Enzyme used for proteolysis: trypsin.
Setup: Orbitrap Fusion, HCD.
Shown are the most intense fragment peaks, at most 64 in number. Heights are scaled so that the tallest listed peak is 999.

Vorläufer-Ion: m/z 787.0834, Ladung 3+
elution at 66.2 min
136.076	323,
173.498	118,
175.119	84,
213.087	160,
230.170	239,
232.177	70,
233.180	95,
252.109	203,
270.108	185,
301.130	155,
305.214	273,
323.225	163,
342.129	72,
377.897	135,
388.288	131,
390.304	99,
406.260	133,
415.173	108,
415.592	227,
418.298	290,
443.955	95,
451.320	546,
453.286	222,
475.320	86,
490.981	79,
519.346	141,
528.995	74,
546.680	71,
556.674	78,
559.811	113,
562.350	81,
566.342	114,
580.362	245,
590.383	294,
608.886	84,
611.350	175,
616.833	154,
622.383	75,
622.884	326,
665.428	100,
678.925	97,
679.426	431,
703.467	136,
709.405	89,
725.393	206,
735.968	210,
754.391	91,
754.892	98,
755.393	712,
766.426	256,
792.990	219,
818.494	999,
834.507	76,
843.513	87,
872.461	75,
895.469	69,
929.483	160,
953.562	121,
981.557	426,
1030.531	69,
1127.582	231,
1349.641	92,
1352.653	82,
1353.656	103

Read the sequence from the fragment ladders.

At charge 3+, a precursor m/z of 787.0834 gives a neutral mass of 2358.228 Da.

For the y series, read from the C-terminus and start from water plus a proton (19.018):
y1 451.320: +432.302 = K(+304.21)
y2 611.350: +160.030 = C(+57.02)
y3 725.393: +114.043 = N
y4 872.461: +147.068 = F
y5 929.483: +57.022 = G
y6 1030.531: +101.048 = T
y7 1127.582: +97.051 = P
The last y ion falls 1231.65 short of MH+, which corresponds to a gap that this step does not resolve

b ions in order from the N-terminus, measured from a proton (1.007):
b1 418.298: +417.291 = L/I with the terminal +304.21
b2 519.346: +101.048 = T
b3 590.383: +71.037 = A
b4 703.467: +113.084 = L/I
b5 818.494: +115.027 = D
b6 981.557: +163.063 = Y

Given the precursor mass, the b ion at 981.557 and the y ion at 1127.582 break bonds that are 251.10 apart: maybe H + N; order not shown

So far the sequence reads (+304.21)-LTALDY[251.10]PTGFNC(+57.02)K(+304.21), with masses in place of the unread parts. Mass does not tell L from I, so L stands for either.

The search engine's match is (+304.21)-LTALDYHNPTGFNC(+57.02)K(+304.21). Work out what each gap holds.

251.10 = HN (calculated 251.102)
Total: 2358.229 Da calculated, 2358.228 Da from the precursor.

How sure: confident, 99%
Fragment matches: y(1) = 451.32 | y(2) = 611.35 | y(3) = 725.39 | y(4) = 872.46 | y(5) = 929.48 | y(6) = 1030.53 | y(7) = 1127.58 | b(1) = 418.30 | b(2) = 519.35 | b(3) = 590.38 | b(4) = 703.47 | b(5) = 818.49 | b(6) = 981.56 | b(7)++ = 559.81 | b(8)++ = 616.83 | a(1) = 390.30 | a(6) = 953.56 | YHN internal = 415.17 | immonium Y = 136.08 | tag ion = 305.21